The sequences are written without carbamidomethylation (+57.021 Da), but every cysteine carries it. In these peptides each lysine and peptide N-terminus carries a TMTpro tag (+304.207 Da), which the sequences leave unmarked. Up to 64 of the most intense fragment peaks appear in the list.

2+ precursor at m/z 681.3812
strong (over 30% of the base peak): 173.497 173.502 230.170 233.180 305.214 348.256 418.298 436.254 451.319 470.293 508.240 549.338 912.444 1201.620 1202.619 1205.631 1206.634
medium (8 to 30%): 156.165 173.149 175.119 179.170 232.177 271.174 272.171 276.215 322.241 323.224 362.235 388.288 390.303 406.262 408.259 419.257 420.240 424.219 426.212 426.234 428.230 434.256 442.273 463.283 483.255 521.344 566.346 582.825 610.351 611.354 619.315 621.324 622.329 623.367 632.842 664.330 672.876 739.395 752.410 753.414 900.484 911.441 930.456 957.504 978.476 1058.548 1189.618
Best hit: TGFEGDK (confidence 0.99)
Modified residues: only the fixed ones | Formula: C48[13C]14H98N10[15N]4O19 | Matched intensity: 21% | Bond coverage: 6 of 6 | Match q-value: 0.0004 | Protein match: Laminin subunit alpha-5 (Lama5, F1MAN8) | Position in protein: 569-575 | Organism: Rattus norvegicus | Measured neutral mass: 1360.748 Da | Order not fixed by the main ion series: none
Annotation: [(305.214, "whole tag"), (406.262, "b1"), (451.319, "y1"), (463.283, "b2"), (566.346, "y2"), (610.351, "b3"), (623.367, "y3"), (739.395, "b4"), (752.410, "y4"), (911.441, "b6")]

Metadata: Taxonomy: Rattus norvegicus. The sample: material: whole brain. Digestion was done with trypsin. The peptide ions were fragmented by HCD; the mass spectrometer was Orbitrap Fusion.